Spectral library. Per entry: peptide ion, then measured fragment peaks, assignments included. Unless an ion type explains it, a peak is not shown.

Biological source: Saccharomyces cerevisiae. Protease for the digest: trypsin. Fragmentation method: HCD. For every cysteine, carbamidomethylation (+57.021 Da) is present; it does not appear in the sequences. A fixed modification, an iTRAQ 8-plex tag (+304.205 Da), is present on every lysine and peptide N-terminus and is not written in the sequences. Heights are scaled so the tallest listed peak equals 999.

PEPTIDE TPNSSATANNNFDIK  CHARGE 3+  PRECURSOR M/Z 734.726
[173.0918, 59] int. AT
[212.1026, 107] int. PN
[229.0929, 94] int. NN
[262.1193, 36] int. NF
[281.1242, 37] int. PNS-H2O
[299.1349, 47] int. PNS
[305.2142, 186] whole tag
[378.2672, 87] a1
[406.2618, 999] b1
[451.3197, 697] y1
[564.4034, 314] y2
[617.3575, 279] b3
[676.3945, 46] a4
[679.4313, 262] y3
[686.3795, 87] b4-H2O
[704.3897, 191] b4
[763.4256, 53] a5
[773.4105, 203] b5-H2O
[791.4215, 180] b5
[826.4974, 70] y4
[834.4646, 56] a6
[844.4492, 56] b6-H2O
[862.4584, 162] b6
[940.5399, 41] y5
[945.4977, 55] b7-H2O
[963.5051, 76] b7
[1034.5452, 40] b8
P(correct): 99%